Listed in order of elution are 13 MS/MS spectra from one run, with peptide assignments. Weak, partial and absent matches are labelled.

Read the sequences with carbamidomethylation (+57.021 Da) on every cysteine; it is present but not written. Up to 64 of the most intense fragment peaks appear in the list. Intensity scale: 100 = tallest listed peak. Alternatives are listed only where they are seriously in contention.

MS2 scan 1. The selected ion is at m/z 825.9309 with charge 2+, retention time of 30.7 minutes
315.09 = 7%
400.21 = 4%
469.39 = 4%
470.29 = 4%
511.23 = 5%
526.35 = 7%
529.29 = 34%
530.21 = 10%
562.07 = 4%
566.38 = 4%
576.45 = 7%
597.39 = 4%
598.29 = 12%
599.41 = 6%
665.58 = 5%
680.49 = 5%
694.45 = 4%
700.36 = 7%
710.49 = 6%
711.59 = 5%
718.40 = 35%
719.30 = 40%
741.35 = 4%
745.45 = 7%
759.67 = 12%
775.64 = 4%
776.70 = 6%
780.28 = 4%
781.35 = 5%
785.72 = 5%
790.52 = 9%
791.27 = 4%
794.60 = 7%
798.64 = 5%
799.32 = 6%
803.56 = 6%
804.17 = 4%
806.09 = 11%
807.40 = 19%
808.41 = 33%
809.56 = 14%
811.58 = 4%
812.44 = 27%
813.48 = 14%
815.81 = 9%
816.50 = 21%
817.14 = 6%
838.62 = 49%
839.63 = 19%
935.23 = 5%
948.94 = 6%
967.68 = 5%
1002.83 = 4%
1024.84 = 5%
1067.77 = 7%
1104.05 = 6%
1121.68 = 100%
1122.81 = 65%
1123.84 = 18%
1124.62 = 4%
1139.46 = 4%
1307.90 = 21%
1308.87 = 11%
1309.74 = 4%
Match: TIKGEPGEPGSAGPAGPK isolated at M+1
Confidence: 99%
Competing matches: none
Peak identities: 400.21 is b4 | 469.39 is y5 | 526.35 is y6 | 529.29 is b5 | 530.21 is b5 iso1 | 597.39 is y7 | 598.29 is a6 | 665.58 is b7-H2O | 718.40 is y16++ | 741.35 is y9 | 794.60 is b8-H2O | 812.44 is b8 | 813.48 is b8 iso1 | 816.50 is prec-H2O++ | 838.62 is y10 | 839.63 is y10 iso1 | 967.68 is y11 | 1121.68 is y13 | 1122.81 is y13 iso1 | 1307.90 is y15 | 1308.87 is y15 iso1

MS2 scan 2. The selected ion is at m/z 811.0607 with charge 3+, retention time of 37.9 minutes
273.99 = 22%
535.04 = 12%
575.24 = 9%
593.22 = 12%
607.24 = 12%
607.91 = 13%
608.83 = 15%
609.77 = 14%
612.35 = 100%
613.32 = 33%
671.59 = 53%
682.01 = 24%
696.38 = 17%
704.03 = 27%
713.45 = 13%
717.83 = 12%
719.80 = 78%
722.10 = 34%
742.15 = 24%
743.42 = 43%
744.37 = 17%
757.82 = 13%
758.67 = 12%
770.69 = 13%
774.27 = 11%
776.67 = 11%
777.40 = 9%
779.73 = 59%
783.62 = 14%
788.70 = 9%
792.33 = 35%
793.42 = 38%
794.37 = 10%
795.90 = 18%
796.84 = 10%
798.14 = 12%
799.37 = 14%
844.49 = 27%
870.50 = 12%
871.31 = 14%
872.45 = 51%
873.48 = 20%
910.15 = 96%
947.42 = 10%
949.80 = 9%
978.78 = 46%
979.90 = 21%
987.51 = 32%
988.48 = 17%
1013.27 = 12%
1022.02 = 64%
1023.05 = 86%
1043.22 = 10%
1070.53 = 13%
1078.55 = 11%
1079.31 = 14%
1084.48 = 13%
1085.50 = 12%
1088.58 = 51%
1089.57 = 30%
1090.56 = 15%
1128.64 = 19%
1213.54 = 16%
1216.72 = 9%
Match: TGDISGCKGAHEKTDEMPAVAVR isolated at M+2
Confidence: 99%
Competing matches: none
Peak identities: 273.99 is b3 | 607.24 is b12++ | 608.83 is y11++ | 612.35 is y6 | 613.32 is y6 iso1 | 671.59 is b13++ | 722.10 is b14++ | 742.15 is y13++ | 743.42 is y7 | 744.37 is y7 iso1 | 777.40 is y14++ | 779.73 is b15++ | 872.45 is y8 | 873.48 is y8 iso1 | 947.42 is b10 | 978.78 is y18++ | 987.51 is y9 | 988.48 is y9 iso1 | 1022.02 is y19++ | 1043.22 is b20++ | 1070.53 is y10-H2O | 1078.55 is y20++ or b21++ | 1084.48 is b11 | 1085.50 is b11 iso1 | 1088.58 is y10 | 1089.57 is y10 iso1 | 1213.54 is b12 | 1216.72 is y11

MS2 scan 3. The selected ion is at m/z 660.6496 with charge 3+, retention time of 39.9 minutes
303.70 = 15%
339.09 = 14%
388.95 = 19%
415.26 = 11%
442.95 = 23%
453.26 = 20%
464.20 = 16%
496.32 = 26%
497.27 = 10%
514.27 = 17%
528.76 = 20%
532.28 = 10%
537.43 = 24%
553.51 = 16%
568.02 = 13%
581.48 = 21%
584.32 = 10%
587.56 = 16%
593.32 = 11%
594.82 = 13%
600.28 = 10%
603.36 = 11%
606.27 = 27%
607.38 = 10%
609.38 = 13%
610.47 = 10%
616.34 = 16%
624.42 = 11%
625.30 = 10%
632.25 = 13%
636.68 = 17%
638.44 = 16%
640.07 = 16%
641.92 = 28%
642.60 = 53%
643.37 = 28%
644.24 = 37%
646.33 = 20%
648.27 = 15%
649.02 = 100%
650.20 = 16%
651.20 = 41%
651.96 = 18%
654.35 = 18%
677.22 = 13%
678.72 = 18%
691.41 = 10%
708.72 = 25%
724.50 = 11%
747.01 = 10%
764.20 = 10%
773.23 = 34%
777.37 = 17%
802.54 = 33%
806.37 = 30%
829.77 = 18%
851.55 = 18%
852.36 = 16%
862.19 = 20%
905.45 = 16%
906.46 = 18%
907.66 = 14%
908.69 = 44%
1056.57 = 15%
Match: QQTQ(deam)HAVEGDCDIHVLK isolated at M+1
Confidence: 75%
Competing matches: Q(deam)QTQHAVEGDCDIHVLK isolated at M+1 [15%]
Peak identities for the leading candidate: 496.32 is y4 | 497.27 is y4 iso1 | 528.76 is y9++ | 593.32 is y10++ | 609.38 is y5 | 624.42 is b5 | 642.60 is y11++ | 724.50 is y6 | 747.01 is y13++ | 777.37 is b7-NH3 | 862.19 is y15++ | 1056.57 is y9

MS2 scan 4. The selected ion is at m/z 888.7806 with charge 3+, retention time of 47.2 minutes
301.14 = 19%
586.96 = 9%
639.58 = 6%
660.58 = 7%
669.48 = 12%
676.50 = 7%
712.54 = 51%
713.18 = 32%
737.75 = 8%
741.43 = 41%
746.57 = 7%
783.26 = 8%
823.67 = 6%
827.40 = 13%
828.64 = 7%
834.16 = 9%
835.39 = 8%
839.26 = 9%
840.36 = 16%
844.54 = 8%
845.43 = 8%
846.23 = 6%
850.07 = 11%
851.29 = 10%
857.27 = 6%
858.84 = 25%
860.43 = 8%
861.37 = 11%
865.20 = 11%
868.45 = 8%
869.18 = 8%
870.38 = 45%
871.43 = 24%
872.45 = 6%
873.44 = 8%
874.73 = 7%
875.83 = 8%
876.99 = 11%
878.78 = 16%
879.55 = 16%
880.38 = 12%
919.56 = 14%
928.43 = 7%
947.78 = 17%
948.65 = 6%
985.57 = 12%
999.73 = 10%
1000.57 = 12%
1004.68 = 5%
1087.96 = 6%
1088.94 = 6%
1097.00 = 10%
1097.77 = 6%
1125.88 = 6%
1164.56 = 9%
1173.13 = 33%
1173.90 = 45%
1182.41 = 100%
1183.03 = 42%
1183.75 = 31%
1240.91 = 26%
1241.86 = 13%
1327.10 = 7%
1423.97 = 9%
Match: GGPRGETGDTGPTGPPGPQGPPGPAGLPGK isolated at M+1
Confidence: 85%
Competing matches: something unlisted [15%]
Peak identities: 301.14 is y3 | 586.96 is y13++ | 639.58 is y7 | 660.58 is b15-H2O++ | 669.48 is b15++ | 712.54 is b8 or y16++ | 737.75 is b17-H2O++ | 746.57 is b17++ | 827.40 is b9 | 840.36 is y19++ | 850.07 is b19-H2O++ | 868.45 is y20++ | 878.78 is b20-H2O++ | 928.43 is b10 | 947.78 is y11 | 948.65 is y11 iso1 | 985.57 is b11 | 1125.88 is b26++ | 1173.13 is y13 or b27-H2O++ | 1182.41 is b27++ | 1183.75 is b13 | 1240.91 is b14 | 1241.86 is b14 iso1 | 1327.10 is y15 | 1423.97 is y16

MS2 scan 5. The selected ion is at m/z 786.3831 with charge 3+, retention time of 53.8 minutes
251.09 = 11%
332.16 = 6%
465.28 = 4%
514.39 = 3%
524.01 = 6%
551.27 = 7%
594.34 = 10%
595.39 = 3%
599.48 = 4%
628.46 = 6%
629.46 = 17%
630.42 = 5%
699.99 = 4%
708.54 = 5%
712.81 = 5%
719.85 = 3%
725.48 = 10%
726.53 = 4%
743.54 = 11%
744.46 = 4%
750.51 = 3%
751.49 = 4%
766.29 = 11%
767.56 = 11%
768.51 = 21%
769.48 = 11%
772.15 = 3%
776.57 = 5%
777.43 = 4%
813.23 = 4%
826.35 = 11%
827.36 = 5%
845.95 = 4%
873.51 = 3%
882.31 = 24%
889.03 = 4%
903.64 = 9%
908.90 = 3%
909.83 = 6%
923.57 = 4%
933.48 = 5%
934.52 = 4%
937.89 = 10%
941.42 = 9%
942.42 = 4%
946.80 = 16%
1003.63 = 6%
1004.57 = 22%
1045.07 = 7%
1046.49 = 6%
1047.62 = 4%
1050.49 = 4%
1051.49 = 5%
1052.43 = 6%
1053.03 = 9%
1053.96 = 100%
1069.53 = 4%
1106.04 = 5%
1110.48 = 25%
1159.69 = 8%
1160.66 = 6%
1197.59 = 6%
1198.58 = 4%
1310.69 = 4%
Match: HLVDEPQ(deam)NLIKQN(deam)CDQFEK
Confidence: 45%
Competing matches: HLVDEPQN(deam)LIKQN(deam)CDQFEK [20%]; HLVDEPQ(deam)NLIKQNCDQ(deam)FEK [10%]; something unlisted [25%]
Peak identities for the leading candidate: 251.09 is b2 | 332.16 is b3-H2O | 465.28 is b4 | 551.27 is y4 | 594.34 is b5 | 595.39 is b5 iso1 | 599.48 is y9++ | 766.29 is b13++ | 826.35 is y6 | 827.36 is y6 iso1 | 882.31 is y14++ | 937.89 is y15-H2O++ | 941.42 is y7 | 942.42 is y7 iso1 | 946.80 is y15++ | 1004.57 is y16++ | 1051.49 is y8-H2O | 1052.43 is y8-NH3 | 1053.96 is y17++ | 1069.53 is y8 | 1106.04 is b18++ | 1110.48 is y18++ | 1197.59 is y9 | 1198.58 is y9 iso1 | 1310.69 is y10

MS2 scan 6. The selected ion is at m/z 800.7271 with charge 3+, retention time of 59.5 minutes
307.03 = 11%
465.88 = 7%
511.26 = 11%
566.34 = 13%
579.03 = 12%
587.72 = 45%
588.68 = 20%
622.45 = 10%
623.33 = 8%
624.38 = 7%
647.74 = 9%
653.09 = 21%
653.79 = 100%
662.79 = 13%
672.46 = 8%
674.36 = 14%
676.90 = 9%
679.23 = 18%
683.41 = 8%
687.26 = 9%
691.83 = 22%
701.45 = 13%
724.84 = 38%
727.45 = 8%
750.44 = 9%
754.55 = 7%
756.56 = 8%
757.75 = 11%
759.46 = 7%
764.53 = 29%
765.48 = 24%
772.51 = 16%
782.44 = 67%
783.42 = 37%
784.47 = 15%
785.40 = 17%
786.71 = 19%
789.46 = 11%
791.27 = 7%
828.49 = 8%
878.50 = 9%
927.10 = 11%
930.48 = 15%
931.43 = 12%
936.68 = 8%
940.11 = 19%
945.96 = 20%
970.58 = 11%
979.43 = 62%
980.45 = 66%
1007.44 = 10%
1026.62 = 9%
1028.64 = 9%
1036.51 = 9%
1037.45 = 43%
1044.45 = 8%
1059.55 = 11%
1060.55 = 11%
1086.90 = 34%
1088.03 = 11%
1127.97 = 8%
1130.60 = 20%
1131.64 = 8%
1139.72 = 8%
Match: EVVDPTKCN(deam)LLAEKQYGFCK
Confidence: 70%
Competing matches: EVVDPTKCNLLAEKQ(deam)YGFCK [20%]
Peak identities for the leading candidate: 307.03 is y2 | 511.26 is y4 | 587.72 is y14+++ | 622.45 is y10++ | 653.79 is y16+++ | 674.36 is y5 | 679.23 is y11++ | 724.84 is y18+++ | 785.40 is y6-NH3 | 930.48 is y7 | 936.68 is b16-H2O++ | 945.96 is b16++ | 979.43 is y16++ | 1037.45 is y17++ | 1044.45 is b9 | 1059.55 is y8 | 1086.90 is y18++ | 1130.60 is y9 | 1131.64 is y9 iso1

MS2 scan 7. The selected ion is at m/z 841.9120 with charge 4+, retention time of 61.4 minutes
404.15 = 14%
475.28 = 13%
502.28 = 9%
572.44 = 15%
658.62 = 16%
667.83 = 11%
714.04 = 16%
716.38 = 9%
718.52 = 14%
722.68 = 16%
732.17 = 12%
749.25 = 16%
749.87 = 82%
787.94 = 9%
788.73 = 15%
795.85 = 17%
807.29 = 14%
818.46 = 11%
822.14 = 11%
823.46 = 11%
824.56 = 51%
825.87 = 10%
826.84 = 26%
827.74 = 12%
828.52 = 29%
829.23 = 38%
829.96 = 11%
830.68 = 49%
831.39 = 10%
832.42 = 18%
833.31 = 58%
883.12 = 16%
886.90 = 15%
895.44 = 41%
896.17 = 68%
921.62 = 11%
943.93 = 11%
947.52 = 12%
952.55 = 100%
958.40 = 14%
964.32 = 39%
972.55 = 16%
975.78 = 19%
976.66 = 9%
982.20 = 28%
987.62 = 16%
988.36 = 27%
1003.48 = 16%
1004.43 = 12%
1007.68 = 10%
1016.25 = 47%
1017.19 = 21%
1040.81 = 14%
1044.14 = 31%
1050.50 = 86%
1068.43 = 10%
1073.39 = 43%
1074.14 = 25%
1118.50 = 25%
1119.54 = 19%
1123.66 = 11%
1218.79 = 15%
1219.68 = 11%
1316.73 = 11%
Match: CLVEKGDVAFVKDQTVIQNTDGNNNEAWAK isolated at M+1
Confidence: 35%
Competing matches: CLVEKGDVAFVKDQTVIQN(deam)TDGNNNEAWAK [20%]; CLVEKGDVAFVKDQ(deam)TVIQNTDGNNNEAWAK [15%]; CLVEKGDVAFVKDQTVIQ(deam)NTDGNNNEAWAK [5%]; something unlisted [25%]
Peak identities for the leading candidate: 404.15 is y3 | 475.28 is y4 | 502.28 is b4 | 718.52 is y6 | 787.94 is y14++ or b21+++ | 832.42 is y7 | 895.44 is b16++ | 972.55 is b9 | 1003.48 is y9 | 1004.43 is y9 iso1 | 1016.25 is b18++ | 1118.50 is y10 | 1218.79 is b11

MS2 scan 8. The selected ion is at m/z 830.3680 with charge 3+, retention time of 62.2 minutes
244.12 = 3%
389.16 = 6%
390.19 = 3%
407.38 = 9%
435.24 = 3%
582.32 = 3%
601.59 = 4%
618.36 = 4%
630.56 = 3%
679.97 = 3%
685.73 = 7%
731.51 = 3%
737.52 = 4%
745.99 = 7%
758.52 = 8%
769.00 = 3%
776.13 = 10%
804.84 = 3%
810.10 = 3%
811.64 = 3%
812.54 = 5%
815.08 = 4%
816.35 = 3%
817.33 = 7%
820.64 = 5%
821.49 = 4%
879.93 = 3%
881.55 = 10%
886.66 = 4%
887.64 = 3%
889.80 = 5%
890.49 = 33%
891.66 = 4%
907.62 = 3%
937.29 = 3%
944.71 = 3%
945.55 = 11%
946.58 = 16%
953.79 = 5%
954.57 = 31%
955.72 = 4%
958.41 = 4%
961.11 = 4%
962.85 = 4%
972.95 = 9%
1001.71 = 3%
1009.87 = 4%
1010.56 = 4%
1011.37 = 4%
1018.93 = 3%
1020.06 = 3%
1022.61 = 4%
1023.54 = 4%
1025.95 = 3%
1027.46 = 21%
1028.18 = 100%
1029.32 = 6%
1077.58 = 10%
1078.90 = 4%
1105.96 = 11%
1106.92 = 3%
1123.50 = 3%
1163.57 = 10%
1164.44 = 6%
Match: YN(deam)GVFQECCQ(deam)AEDKGACLLPK
Confidence: 85%
Competing matches: YN(deam)GVFQ(deam)ECCQAEDKGACLLPK [10%]
Peak identities for the leading candidate: 244.12 is y2 | 435.24 is b4 | 582.32 is b5 | 745.99 is y13++ | 758.52 is y7 | 776.13 is y20+++ | 881.55 is y15-H2O++ | 886.66 is y8 | 890.49 is y15++ | 945.55 is y16-H2O++ | 954.57 is y16++ | 1010.56 is b17++ | 1028.18 is y17++ | 1077.58 is y18++ | 1105.96 is y19++ | 1123.50 is b19++

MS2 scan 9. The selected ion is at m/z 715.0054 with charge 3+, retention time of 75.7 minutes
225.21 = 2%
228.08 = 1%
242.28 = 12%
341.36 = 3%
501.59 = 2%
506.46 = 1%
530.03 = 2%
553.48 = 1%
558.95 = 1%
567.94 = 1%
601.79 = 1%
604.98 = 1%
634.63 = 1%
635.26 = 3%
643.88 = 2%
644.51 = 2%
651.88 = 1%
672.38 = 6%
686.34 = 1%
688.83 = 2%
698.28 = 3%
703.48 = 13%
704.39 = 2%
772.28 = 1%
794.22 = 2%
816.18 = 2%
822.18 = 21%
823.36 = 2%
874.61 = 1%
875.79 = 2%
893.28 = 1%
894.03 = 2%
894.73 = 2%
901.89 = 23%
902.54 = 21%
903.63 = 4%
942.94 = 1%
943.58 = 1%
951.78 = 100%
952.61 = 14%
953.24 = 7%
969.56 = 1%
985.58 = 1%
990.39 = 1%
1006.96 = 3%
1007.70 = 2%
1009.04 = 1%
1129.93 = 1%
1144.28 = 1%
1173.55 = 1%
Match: LQVCGGELIDALTEHCGDR
Confidence: 90%
Competing matches: none
Peak identities: 242.28 is b2 | 341.36 is b3 | 822.18 is y15++ | 901.89 is y16++ | 951.78 is y17++

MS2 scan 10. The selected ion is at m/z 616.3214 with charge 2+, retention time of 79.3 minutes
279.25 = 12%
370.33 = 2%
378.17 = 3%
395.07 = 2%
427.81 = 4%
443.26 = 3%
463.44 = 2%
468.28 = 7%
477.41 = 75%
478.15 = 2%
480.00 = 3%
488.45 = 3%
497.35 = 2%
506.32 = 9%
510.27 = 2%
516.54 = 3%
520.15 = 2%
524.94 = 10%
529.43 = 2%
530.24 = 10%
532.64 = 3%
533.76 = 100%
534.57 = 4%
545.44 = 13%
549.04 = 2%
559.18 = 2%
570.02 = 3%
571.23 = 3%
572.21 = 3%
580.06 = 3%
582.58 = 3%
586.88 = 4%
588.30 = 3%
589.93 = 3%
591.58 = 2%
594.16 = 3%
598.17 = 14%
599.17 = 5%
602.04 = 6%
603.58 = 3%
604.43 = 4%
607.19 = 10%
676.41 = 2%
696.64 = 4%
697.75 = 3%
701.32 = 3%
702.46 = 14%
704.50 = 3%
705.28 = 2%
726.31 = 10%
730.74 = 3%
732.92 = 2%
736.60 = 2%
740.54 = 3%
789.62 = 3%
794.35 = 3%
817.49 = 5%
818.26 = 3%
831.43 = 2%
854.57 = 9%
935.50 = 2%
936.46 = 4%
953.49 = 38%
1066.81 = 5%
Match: QANESPVQVLF
Confidence: 99%
Competing matches: none
Peak identities: 279.25 is y2 | 378.17 is y3 | 443.26 is b4 | 506.32 is y4 | 530.24 is b5 | 607.19 is prec-H2O++ | 702.46 is y6 | 726.31 is b7 | 789.62 is y7 | 854.57 is b8 | 935.50 is b9-H2O | 936.46 is b9-NH3 | 953.49 is b9

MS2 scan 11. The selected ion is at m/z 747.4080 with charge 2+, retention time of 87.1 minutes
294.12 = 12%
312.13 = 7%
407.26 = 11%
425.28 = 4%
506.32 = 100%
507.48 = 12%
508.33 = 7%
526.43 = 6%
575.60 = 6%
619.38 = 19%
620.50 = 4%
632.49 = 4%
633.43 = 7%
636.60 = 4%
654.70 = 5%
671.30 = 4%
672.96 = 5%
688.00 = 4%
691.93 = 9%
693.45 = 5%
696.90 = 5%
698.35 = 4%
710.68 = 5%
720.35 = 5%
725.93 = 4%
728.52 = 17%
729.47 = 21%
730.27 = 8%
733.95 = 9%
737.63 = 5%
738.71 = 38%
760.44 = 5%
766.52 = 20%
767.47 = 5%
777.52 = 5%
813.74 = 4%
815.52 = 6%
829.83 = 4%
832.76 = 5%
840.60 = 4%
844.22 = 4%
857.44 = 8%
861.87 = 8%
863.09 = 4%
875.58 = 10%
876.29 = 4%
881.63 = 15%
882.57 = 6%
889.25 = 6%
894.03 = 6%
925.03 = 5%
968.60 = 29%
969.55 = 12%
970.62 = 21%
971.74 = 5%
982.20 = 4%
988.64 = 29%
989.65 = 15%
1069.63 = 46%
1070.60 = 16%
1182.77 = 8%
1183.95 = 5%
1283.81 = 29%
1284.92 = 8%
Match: PLTITSDFIPSFR
Confidence: 99%
Competing matches: none
Peak identities: 407.26 is b4-H2O | 425.28 is b4 | 506.32 is y4 | 507.48 is y4 iso1 | 526.43 is b5 | 619.38 is y5 | 620.50 is y5 iso1 | 728.52 is b7 | 738.71 is prec-H2O++ | 766.52 is y6 | 767.47 is y6 iso1 | 875.58 is b8 | 881.63 is y7 | 882.57 is y7 iso1 | 968.60 is y8 | 969.55 is y8 iso1 | 970.62 is b9-H2O | 971.74 is b9-H2O iso1 | 988.64 is b9 | 989.65 is b9 iso1 | 1069.63 is y9 | 1070.60 is y9 iso1 | 1182.77 is y10 | 1183.95 is y10 iso1 | 1283.81 is y11 | 1284.92 is y11 iso1

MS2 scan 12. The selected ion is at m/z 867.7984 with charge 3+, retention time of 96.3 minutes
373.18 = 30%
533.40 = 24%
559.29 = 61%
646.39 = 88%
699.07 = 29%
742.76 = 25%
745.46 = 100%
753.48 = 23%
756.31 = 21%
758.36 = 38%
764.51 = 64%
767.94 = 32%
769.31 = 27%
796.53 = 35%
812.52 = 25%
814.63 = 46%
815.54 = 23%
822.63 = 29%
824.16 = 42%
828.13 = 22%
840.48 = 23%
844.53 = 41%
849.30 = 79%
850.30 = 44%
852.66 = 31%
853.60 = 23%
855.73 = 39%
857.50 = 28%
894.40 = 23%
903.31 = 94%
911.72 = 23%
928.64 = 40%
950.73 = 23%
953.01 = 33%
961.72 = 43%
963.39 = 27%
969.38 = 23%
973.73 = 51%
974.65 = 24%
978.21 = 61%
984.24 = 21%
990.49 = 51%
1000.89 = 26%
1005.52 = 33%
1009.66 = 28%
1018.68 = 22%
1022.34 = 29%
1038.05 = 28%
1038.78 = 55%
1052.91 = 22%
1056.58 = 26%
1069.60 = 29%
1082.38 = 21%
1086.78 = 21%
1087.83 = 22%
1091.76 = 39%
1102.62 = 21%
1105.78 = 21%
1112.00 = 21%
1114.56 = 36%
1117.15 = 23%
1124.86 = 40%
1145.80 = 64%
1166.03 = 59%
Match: YFPTLSSPPPGKELLEVVSWTPR isolated at M+1
Confidence: 99%
Competing matches: none
Peak identities: 373.18 is y3 | 559.29 is y4 | 646.39 is y5 | 745.46 is y6 | 764.51 is y21+++ | 796.53 is b7 | 814.63 is b15++ | 844.53 is y7 | 903.31 is y16++ | 928.64 is b17++ | 973.73 is y8 | 974.65 is y8 iso1 | 978.21 is b18++ | 990.49 is b9 or y18++ | 1069.60 is b10-H2O or y9-NH3 | 1086.78 is y9 | 1105.78 is b20-H2O++ | 1114.56 is b20++ | 1145.80 is y21++

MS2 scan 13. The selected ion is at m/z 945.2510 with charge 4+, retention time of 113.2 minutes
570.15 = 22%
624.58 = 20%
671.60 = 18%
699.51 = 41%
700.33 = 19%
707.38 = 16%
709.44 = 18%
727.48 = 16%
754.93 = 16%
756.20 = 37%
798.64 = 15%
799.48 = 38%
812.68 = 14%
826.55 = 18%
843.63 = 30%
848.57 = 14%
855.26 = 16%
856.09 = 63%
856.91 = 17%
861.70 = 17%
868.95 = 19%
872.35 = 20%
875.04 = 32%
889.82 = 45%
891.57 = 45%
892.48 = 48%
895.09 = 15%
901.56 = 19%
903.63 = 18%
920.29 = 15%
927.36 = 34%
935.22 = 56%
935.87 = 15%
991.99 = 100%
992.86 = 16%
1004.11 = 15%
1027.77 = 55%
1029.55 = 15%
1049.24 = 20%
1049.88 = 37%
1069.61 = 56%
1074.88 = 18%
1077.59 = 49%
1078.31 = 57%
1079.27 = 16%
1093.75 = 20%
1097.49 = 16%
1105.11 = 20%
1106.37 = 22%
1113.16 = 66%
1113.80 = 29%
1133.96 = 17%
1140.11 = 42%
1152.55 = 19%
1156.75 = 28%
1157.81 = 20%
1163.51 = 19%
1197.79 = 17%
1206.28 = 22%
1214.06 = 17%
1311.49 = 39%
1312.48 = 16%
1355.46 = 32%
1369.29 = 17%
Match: SGESPTANVLLSPLSVATALSALSLGAEQRTESNIHR isolated at M+1
Confidence: 85%
Competing matches: something unlisted [15%]
Peak identities: 699.51 is y12++ | 799.48 is y14++ | 843.63 is b9 | 889.82 is b19-H2O++ | 891.57 is y16++ | 935.22 is y17++ | 991.99 is y18++ | 1069.61 is b11 | 1077.59 is y20++ | 1113.16 is y21++ | 1156.75 is b12 | 1157.81 is b12 iso1 | 1206.28 is y23++ | 1311.49 is y25++

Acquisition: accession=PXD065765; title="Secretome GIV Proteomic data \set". Organism(s): Grouper iridovirus. Three biological replicates of infected-cell supernatant were analysed; no uninfected control runs are included. Recorded for this sample: strain: grouper kidney (GK) cell line; material: culture supernatant (secretome); treatment: Grouper iridovirus infection; dose: MOI 0.1; time: 24 hours post infection; extract: 0.1 µm filtered, 3 kDa concentrated supernatant proteins. Proteins were proteolysed with trypsin. Instrument used: LTQ Orbitrap Velos. Fragmentation used: CID. Fragment masses are of low resolution, good to about 0.5 m/z.